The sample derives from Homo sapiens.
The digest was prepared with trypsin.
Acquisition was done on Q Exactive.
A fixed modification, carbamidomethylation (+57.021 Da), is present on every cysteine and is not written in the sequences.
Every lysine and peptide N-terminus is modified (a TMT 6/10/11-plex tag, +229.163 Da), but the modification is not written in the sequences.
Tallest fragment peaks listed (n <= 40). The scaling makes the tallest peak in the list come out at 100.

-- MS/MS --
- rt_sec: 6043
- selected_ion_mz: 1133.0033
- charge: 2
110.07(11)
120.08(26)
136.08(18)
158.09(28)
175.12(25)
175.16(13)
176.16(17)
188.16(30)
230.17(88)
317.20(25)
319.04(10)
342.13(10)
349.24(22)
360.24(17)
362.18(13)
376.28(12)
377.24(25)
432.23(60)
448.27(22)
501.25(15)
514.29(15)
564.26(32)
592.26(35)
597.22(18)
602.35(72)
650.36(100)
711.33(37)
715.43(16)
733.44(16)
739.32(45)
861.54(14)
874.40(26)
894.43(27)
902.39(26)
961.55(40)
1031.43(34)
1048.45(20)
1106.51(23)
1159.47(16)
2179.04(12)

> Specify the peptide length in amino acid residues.
The peptide has 17 residues.

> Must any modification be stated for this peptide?
No, there is none to report.

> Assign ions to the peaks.
175.12  y1+
650.36  y6+
894.43  y8+
1106.51  y10+
317.20  b1+
432.23  b2+
592.26  b3+
739.32  b4+
902.39  b5+
1031.43  b6+
158.09  y1-NH3+
362.18  y3-NH3+
564.26  a3+
711.33  a4+
874.40  a5+
342.13  PDE internal
120.08  F immonium
136.08  Y immonium
230.17  intact tag

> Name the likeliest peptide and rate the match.
SDCFYEQPDEDGTLGFR
Match confidence: confident
Competing matches: -

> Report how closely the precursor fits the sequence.
Against the calculated m/z of 1133.0020, the error is +1.1 ppm.